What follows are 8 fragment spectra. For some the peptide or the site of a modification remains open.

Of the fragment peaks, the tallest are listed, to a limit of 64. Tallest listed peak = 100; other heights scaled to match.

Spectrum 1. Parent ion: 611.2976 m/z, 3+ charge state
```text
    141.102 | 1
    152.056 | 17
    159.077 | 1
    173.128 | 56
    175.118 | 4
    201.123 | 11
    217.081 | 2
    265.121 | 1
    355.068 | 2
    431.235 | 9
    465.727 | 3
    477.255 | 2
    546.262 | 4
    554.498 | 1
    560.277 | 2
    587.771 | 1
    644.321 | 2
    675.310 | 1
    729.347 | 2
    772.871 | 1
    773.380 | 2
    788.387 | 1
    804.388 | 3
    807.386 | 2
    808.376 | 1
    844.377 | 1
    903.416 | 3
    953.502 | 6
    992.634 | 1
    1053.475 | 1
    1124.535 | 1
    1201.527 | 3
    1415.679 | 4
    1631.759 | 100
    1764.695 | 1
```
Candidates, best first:
1) TVSEQLRN(deam)DLEDAANR: 98%
Protein: transketolase (tkt-1, O17759); Neutral mass: 1830.871 Da
Fragment assignments:
```text
    141.102 | 1 = ?
    152.056 | 17 = ?
    159.077 | 1 = ?
    173.128 | 56 = a2
    175.118 | 4 = y1
    201.123 | 11 = b2
    217.081 | 2 = internal-SE
    265.121 | 1 = y5-NH3 2+
    355.068 | 2 = ?
    431.235 | 9 = y4
    465.727 | 3 = ?
    477.255 | 2 = ?
    546.262 | 4 = y5
    554.498 | 1 = ?
    560.277 | 2 = ?
    587.771 | 1 = y10 2+
    644.321 | 2 = y11 2+
    675.310 | 1 = y6
    729.347 | 2 = ?
    772.871 | 1 = y13 2+
    773.380 | 2 = y13 2+ isotope
    788.387 | 1 = y7
    804.388 | 3 = ?
    807.386 | 2 = y14-H2O 2+
    808.376 | 1 = ?
    844.377 | 1 = ?
    903.416 | 3 = y8
    953.502 | 6 = ?
    992.634 | 1 = ?
    1053.475 | 1 = ?
    1124.535 | 1 = ?
    1201.527 | 3 = ?
    1415.679 | 4 = y12
    1631.759 | 100 = y14
    1764.695 | 1 = ?
```

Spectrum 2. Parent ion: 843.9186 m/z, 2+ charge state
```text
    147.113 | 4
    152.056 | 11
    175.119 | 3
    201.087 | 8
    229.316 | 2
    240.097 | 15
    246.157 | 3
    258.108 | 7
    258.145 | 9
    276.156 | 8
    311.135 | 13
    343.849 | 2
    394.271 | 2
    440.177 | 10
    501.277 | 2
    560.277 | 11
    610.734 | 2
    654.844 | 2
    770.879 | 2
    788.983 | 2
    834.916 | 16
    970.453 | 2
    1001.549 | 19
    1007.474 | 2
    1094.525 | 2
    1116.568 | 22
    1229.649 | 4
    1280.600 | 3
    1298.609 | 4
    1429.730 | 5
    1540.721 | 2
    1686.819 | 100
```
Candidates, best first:
1) EQAEIN(deam)DRLNNLEK: 98%
Protein: Nuclear anchorage protein 1 (anc-1, Q9N4M4); Neutral mass: 1685.823 Da
Fragment assignments:
```text
    147.113 | 4 = y1
    152.056 | 11 = ?
    175.119 | 3 = ?
    201.087 | 8 = internal-AE
    229.316 | 2 = ?
    240.097 | 15 = b2-H2O
    246.157 | 3 = ?
    258.108 | 7 = b2
    258.145 | 9 = y2-H2O
    276.156 | 8 = y2
    311.135 | 13 = b3-H2O
    343.849 | 2 = ?
    394.271 | 2 = ?
    440.177 | 10 = b4-H2O
    501.277 | 2 = y8 2+
    560.277 | 11 = ?
    610.734 | 2 = ?
    654.844 | 2 = ?
    770.879 | 2 = b13 2+
    788.983 | 2 = ?
    834.916 | 16 = p-H2O 2+
    970.453 | 2 = ?
    1001.549 | 19 = y8
    1007.474 | 2 = ?
    1094.525 | 2 = ?
    1116.568 | 22 = y9
    1229.649 | 4 = y10
    1280.600 | 3 = b11-H2O
    1298.609 | 4 = b11
    1429.730 | 5 = y12
    1540.721 | 2 = b13
    1686.819 | 100 = ?
```

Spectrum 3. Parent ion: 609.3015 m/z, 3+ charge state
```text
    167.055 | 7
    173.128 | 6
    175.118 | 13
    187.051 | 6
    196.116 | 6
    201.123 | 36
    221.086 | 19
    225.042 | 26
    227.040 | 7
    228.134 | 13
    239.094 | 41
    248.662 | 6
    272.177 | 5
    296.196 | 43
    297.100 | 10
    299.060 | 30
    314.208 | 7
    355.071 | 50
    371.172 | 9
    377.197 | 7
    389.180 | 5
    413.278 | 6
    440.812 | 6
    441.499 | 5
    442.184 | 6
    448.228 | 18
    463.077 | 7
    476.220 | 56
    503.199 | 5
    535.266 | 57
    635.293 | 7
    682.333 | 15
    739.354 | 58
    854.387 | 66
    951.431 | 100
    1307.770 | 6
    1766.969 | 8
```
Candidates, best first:
1) ISLVQYGNPN(deam)GFSAMAR: 90%
Protein: Saccharopine dehydrogenase (aass-1, U4PFH6); Neutral mass: 1824.883 Da
Fragment assignments:
```text
    167.055 | 7 = ?
    173.128 | 6 = a2
    175.118 | 13 = y1
    187.051 | 6 = ?
    196.116 | 6 = ?
    201.123 | 36 = b2
    221.086 | 19 = ?
    225.042 | 26 = ?
    227.040 | 7 = ?
    228.134 | 13 = internal-VQ
    239.094 | 41 = ?
    248.662 | 6 = ?
    272.177 | 5 = ?
    296.196 | 43 = b3-H2O
    297.100 | 10 = ?
    299.060 | 30 = ?
    314.208 | 7 = b3
    355.071 | 50 = ?
    371.172 | 9 = ?
    377.197 | 7 = y3
    389.180 | 5 = ?
    413.278 | 6 = b4
    440.812 | 6 = ?
    441.499 | 5 = ?
    442.184 | 6 = ?
    448.228 | 18 = y4
    463.077 | 7 = ?
    476.220 | 56 = y9 2+
    503.199 | 5 = ?
    535.266 | 57 = y5
    635.293 | 7 = ?
    682.333 | 15 = y6
    739.354 | 58 = y7
    854.387 | 66 = y8
    951.431 | 100 = y9
    1307.770 | 6 = ?
    1766.969 | 8 = ?
```

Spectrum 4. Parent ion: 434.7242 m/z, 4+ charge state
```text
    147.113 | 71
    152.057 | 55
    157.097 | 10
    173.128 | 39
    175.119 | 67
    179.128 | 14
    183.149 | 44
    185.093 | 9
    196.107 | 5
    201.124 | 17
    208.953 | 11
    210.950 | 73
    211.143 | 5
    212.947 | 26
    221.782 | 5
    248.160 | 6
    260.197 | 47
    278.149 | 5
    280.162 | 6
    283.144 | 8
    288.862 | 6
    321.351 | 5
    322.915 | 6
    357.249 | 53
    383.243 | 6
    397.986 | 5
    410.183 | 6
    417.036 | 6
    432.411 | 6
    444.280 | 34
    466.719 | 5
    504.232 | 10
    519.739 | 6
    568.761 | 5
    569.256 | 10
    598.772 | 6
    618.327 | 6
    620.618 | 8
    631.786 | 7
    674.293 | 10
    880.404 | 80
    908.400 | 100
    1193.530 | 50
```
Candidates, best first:
1) (cam)-TNHYTPHVEGVSPLK: 45%
2) TNH(cam)YTPHVEGVSPLK: 25%
3) something else: 30%
Positional isomers that this scan does not fully resolve.
Neutral mass: 1734.868 Da
Fragment assignments (top candidate):
```text
    147.113 | 71 = y1
    152.057 | 55 = ?
    157.097 | 10 = internal-GV
    173.128 | 39 = ?
    175.119 | 67 = ?
    179.128 | 14 = y3 2+
    183.149 | 44 = internal-PL-CO
    185.093 | 9 = internal-SP
    196.107 | 5 = ?
    201.124 | 17 = ?
    208.953 | 11 = ?
    210.950 | 73 = ?
    211.143 | 5 = internal-PL
    212.947 | 26 = ?
    221.782 | 5 = ?
    248.160 | 6 = ?
    260.197 | 47 = y2
    278.149 | 5 = ?
    280.162 | 6 = ?
    283.144 | 8 = ?
    288.862 | 6 = ?
    321.351 | 5 = ?
    322.915 | 6 = ?
    357.249 | 53 = y3
    383.243 | 6 = ?
    397.986 | 5 = ?
    410.183 | 6 = b3
    417.036 | 6 = ?
    432.411 | 6 = ?
    444.280 | 34 = y4
    466.719 | 5 = ?
    504.232 | 10 = b8 2+
    519.739 | 6 = ?
    568.761 | 5 = b9 2+
    569.256 | 10 = ?
    598.772 | 6 = ?
    618.327 | 6 = ?
    620.618 | 8 = ?
    631.786 | 7 = ?
    674.293 | 10 = b5
    880.404 | 80 = a7
    908.400 | 100 = b7
    1193.530 | 50 = b10
```

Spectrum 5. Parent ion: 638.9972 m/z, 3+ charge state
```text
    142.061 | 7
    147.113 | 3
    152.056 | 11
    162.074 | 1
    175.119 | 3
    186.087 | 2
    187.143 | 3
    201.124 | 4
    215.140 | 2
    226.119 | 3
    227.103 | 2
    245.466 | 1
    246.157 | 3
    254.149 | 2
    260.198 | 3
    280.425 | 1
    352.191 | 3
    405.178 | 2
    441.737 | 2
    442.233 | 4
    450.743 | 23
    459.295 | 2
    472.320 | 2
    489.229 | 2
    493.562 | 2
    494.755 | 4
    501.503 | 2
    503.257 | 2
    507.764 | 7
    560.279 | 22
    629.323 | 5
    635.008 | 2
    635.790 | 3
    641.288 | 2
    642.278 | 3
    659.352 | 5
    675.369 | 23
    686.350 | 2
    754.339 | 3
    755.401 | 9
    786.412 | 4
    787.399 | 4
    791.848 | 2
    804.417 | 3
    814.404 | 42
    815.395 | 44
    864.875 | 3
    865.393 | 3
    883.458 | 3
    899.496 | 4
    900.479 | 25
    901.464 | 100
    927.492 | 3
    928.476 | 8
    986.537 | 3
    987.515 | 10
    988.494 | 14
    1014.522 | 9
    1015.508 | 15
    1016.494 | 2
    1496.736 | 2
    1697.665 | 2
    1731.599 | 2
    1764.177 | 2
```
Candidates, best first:
1) TIREEGQISPQ(deam)TDAQLK: 95%
Protein: ATP synthase subunit alpha, mitochondrial (atp-1, Q9XXK1); Neutral mass: 1913.970 Da
Fragment assignments:
```text
    142.061 | 7 = ?
    147.113 | 3 = y1
    152.056 | 11 = ?
    162.074 | 1 = ?
    175.119 | 3 = ?
    186.087 | 2 = internal-GQ
    187.143 | 3 = a2
    201.124 | 4 = internal-IS
    215.140 | 2 = b2
    226.119 | 3 = ?
    227.103 | 2 = internal-PQ(deam)
    245.466 | 1 = ?
    246.157 | 3 = ?
    254.149 | 2 = ?
    260.198 | 3 = y2
    280.425 | 1 = ?
    352.191 | 3 = ?
    405.178 | 2 = ?
    441.737 | 2 = ?
    442.233 | 4 = y8-H2O 2+
    450.743 | 23 = ?
    459.295 | 2 = y4
    472.320 | 2 = ?
    489.229 | 2 = ?
    493.562 | 2 = ?
    494.755 | 4 = y9 2+
    501.503 | 2 = ?
    503.257 | 2 = ?
    507.764 | 7 = b9 2+
    560.279 | 22 = ?
    629.323 | 5 = b5
    635.008 | 2 = ?
    635.790 | 3 = ?
    641.288 | 2 = ?
    642.278 | 3 = internal-PQ(deam)TDAQ
    659.352 | 5 = ?
    675.369 | 23 = y6
    686.350 | 2 = b6
    754.339 | 3 = ?
    755.401 | 9 = ?
    786.412 | 4 = y7-H2O
    787.399 | 4 = ?
    791.848 | 2 = ?
    804.417 | 3 = y7
    814.404 | 42 = b7
    815.395 | 44 = ?
    864.875 | 3 = ?
    865.393 | 3 = ?
    883.458 | 3 = y8-H2O
    899.496 | 4 = a8
    900.479 | 25 = ?
    901.464 | 100 = y8
    927.492 | 3 = b8
    928.476 | 8 = ?
    986.537 | 3 = ?
    987.515 | 10 = ?
    988.494 | 14 = y9
    1014.522 | 9 = b9
    1015.508 | 15 = ?
    1016.494 | 2 = ?
    1496.736 | 2 = ?
    1697.665 | 2 = ?
    1731.599 | 2 = ?
    1764.177 | 2 = ?
```

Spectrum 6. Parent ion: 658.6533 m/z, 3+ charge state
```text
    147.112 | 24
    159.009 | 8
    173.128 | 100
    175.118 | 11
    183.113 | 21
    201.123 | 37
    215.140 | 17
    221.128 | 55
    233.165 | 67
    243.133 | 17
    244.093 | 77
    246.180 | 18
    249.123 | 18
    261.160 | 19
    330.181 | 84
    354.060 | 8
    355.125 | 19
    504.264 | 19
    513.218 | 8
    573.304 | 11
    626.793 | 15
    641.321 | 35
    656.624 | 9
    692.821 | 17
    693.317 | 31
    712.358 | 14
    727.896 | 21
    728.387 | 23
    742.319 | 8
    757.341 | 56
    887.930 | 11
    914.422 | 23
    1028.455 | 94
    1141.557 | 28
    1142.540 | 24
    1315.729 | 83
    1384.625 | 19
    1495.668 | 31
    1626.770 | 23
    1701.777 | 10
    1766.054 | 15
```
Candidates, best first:
1) VTFLEN(deam)QLNSDAHEEVK: 75%
2) VTFLENQ(deam)LNSDAHEEVK: 20%
Positional isomers that this scan does not fully resolve.
Protein: AMPK1_CBM domain-containing protein (CELE_F46H5.7, H2L049); Neutral mass: 1972.938 Da
Fragment assignments (top candidate):
```text
    147.112 | 24 = y1
    159.009 | 8 = ?
    173.128 | 100 = a2
    175.118 | 11 = ?
    183.113 | 21 = b2-H2O
    201.123 | 37 = b2
    215.140 | 17 = internal-LE-CO
    221.128 | 55 = internal-TF-CO
    233.165 | 67 = internal-FL-CO
    243.133 | 17 = internal-LE
    244.093 | 77 = internal-N(deam)Q
    246.180 | 18 = y2
    249.123 | 18 = internal-TF
    261.160 | 19 = internal-FL
    330.181 | 84 = b3-H2O
    354.060 | 8 = ?
    355.125 | 19 = ?
    504.264 | 19 = y4
    513.218 | 8 = ?
    573.304 | 11 = ?
    626.793 | 15 = y11-NH3 2+
    641.321 | 35 = y5
    656.624 | 9 = ?
    692.821 | 17 = y12 2+
    693.317 | 31 = ?
    712.358 | 14 = y6
    727.896 | 21 = ?
    728.387 | 23 = ?
    742.319 | 8 = ?
    757.341 | 56 = y13 2+
    887.930 | 11 = ?
    914.422 | 23 = y8
    1028.455 | 94 = y9
    1141.557 | 28 = y10
    1142.540 | 24 = ?
    1315.729 | 83 = ?
    1384.625 | 19 = y12
    1495.668 | 31 = y13-H2O
    1626.770 | 23 = y14
    1701.777 | 10 = ?
    1766.054 | 15 = ?
```

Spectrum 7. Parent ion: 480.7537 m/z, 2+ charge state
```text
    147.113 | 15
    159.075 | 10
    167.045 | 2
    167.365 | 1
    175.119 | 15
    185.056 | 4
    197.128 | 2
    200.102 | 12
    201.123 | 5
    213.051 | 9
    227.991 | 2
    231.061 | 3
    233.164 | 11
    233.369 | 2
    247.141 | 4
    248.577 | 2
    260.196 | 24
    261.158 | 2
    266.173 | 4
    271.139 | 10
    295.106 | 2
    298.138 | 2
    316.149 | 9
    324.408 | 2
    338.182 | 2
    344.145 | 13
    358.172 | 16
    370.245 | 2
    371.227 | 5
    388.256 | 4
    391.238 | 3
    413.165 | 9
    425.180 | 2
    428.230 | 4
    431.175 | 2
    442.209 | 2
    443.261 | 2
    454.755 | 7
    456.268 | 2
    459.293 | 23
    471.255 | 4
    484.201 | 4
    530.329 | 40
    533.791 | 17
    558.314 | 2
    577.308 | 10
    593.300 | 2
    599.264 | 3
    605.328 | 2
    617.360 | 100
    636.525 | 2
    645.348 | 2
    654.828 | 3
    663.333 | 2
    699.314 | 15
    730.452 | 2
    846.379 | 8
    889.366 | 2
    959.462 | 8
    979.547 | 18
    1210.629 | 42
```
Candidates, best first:
1) (fo)-SDLSAAQLK: 75%
2) S(fo)DLSAAQLK: 10%
Positional isomers that this scan does not fully resolve.
Protein: AMPK1_CBM domain-containing protein (CELE_F46H5.7, H2L049); Neutral mass: 959.493 Da
Fragment assignments (top candidate):
```text
    147.113 | 15 = y1
    159.075 | 10 = internal-SA
    167.045 | 2 = ?
    167.365 | 1 = ?
    175.119 | 15 = ?
    185.056 | 4 = ?
    197.128 | 2 = ?
    200.102 | 12 = internal-AQ
    201.123 | 5 = internal-LS
    213.051 | 9 = b2-H2O
    227.991 | 2 = ?
    231.061 | 3 = b2
    233.164 | 11 = ?
    233.369 | 2 = ?
    247.141 | 4 = ?
    248.577 | 2 = ?
    260.196 | 24 = y2
    261.158 | 2 = ?
    266.173 | 4 = ?
    271.139 | 10 = internal-AAQ
    295.106 | 2 = ?
    298.138 | 2 = ?
    316.149 | 9 = a3
    324.408 | 2 = ?
    338.182 | 2 = ?
    344.145 | 13 = b3
    358.172 | 16 = internal-SAAQ
    370.245 | 2 = y3-H2O
    371.227 | 5 = y3-NH3
    388.256 | 4 = y3
    391.238 | 3 = ?
    413.165 | 9 = b4-H2O
    425.180 | 2 = ?
    428.230 | 4 = ?
    431.175 | 2 = b4
    442.209 | 2 = ?
    443.261 | 2 = ?
    454.755 | 7 = ?
    456.268 | 2 = ?
    459.293 | 23 = y4
    471.255 | 4 = ?
    484.201 | 4 = b5-H2O
    530.329 | 40 = y5
    533.791 | 17 = ?
    558.314 | 2 = ?
    577.308 | 10 = ?
    593.300 | 2 = ?
    599.264 | 3 = ?
    605.328 | 2 = ?
    617.360 | 100 = y6
    636.525 | 2 = ?
    645.348 | 2 = ?
    654.828 | 3 = ?
    663.333 | 2 = ?
    699.314 | 15 = ?
    730.452 | 2 = y7
    846.379 | 8 = ?
    889.366 | 2 = ?
    959.462 | 8 = ?
    979.547 | 18 = ?
    1210.629 | 42 = ?
```

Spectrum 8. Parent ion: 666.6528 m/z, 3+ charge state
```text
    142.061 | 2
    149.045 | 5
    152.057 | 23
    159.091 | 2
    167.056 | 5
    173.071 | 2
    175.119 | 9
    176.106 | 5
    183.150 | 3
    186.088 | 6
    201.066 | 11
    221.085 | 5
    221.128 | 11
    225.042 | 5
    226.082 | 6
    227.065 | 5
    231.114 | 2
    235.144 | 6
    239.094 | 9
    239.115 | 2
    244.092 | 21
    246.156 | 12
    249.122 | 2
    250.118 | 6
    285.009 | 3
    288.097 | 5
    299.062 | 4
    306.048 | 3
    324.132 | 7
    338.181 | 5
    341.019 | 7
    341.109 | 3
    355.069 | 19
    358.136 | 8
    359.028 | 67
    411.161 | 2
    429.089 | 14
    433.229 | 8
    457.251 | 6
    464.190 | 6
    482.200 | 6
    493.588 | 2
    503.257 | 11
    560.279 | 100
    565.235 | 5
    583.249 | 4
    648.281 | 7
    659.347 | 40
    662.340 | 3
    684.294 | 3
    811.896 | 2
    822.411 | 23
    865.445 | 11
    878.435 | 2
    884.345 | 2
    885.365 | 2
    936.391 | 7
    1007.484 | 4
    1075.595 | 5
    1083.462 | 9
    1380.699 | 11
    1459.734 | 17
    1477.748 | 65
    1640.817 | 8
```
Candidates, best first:
1) DQNYPGAIAIHHPNVAEK with an aluminium ion in place of three protons (+23.958 Da); the site is not settled: 40%
2) something else: 60%
Neutral mass: 1996.937 Da
Fragment assignments:
```text
    142.061 | 2 = ?
    149.045 | 5 = ?
    152.057 | 23 = ?
    159.091 | 2 = ?
    167.056 | 5 = ?
    173.071 | 2 = ?
    175.119 | 9 = ?
    176.106 | 5 = ?
    183.150 | 3 = ?
    186.088 | 6 = ?
    201.066 | 11 = ?
    221.085 | 5 = ?
    221.128 | 11 = ?
    225.042 | 5 = ?
    226.082 | 6 = b2-H2O
    227.065 | 5 = b2-NH3
    231.114 | 2 = ?
    235.144 | 6 = ?
    239.094 | 9 = ?
    239.115 | 2 = ?
    244.092 | 21 = b2
    246.156 | 12 = ?
    249.122 | 2 = ?
    250.118 | 6 = ?
    285.009 | 3 = ?
    288.097 | 5 = ?
    299.062 | 4 = ?
    306.048 | 3 = ?
    324.132 | 7 = ?
    338.181 | 5 = ?
    341.019 | 7 = ?
    341.109 | 3 = b3-NH3
    355.069 | 19 = ?
    358.136 | 8 = b3
    359.028 | 67 = ?
    411.161 | 2 = ?
    429.089 | 14 = ?
    433.229 | 8 = ?
    457.251 | 6 = ?
    464.190 | 6 = ?
    482.200 | 6 = ?
    493.588 | 2 = ?
    503.257 | 11 = ?
    560.279 | 100 = ?
    565.235 | 5 = ?
    583.249 | 4 = ?
    648.281 | 7 = ?
    659.347 | 40 = ?
    662.340 | 3 = y12 2+
    684.294 | 3 = ?
    811.896 | 2 = ?
    822.411 | 23 = ?
    865.445 | 11 = ?
    878.435 | 2 = ?
    884.345 | 2 = ?
    885.365 | 2 = ?
    936.391 | 7 = ?
    1007.484 | 4 = ?
    1075.595 | 5 = ?
    1083.462 | 9 = ?
    1380.699 | 11 = y13
    1459.734 | 17 = y14-H2O
    1477.748 | 65 = y14
    1640.817 | 8 = y15
```

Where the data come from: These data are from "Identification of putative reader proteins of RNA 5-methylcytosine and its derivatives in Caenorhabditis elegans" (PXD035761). Taxonomy: Caenorhabditis elegans. Cleavage enzyme: trypsin. MS instrument: Q Exactive. Note that fragments of known charge are reported as if singly charged.